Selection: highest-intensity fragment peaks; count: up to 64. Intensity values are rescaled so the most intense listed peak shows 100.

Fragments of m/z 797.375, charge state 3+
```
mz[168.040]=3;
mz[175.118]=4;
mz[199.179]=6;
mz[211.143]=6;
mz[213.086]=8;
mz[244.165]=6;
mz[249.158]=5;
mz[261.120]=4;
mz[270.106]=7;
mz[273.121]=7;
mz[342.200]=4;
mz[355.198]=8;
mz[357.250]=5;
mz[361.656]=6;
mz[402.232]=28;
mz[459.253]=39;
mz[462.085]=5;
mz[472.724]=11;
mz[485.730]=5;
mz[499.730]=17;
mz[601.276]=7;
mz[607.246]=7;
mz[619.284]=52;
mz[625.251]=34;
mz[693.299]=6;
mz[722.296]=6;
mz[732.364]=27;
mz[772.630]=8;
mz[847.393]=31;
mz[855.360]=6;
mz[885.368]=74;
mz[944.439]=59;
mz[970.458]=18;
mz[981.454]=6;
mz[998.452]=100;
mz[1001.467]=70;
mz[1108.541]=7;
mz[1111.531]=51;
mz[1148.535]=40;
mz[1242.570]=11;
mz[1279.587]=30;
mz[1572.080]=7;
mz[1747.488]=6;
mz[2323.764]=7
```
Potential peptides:
  N(+0.98)LHGDSPYLIMFGPDIC(+57.02)GPGTK, 90%
Modifications: deamidation on N1 and carbamidomethylation on C17
Elemental formula: C106H160N26O33S2
Theoretical neutral mass: 2389.1083 Da
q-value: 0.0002
Observed mass: 2389.103 Da
Matched peaks: 402.232: y4, 459.253: y5, 619.284: y6, 732.364: y7, 847.393: y8, 944.439: y9, 472.724: y9²⁺, 1001.467: y10, 1148.535: y11, 1279.587: y12, 625.251: b6, 722.296: b7, 361.656: b7²⁺, 885.368: b8, 998.452: b9, 499.730: b9²⁺, 1111.531: b10, 1242.570: b11, 601.276: y6-H2O, 607.246: b6-H2O, 970.458: a9, 213.086: int(PD), 261.120: int(PY), 270.106: int(GPD)

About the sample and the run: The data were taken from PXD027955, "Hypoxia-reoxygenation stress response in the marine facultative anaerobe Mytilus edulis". Biological source: Mytilus edulis. Conditions of this sample: material: digestive gland mitochondria; extract: phosphoprotein enrichment; treatment: hypoxia-reoxygenation (10 min anoxia, 15 min reoxygenation). Protease: trypsin. The data come from Q Exactive.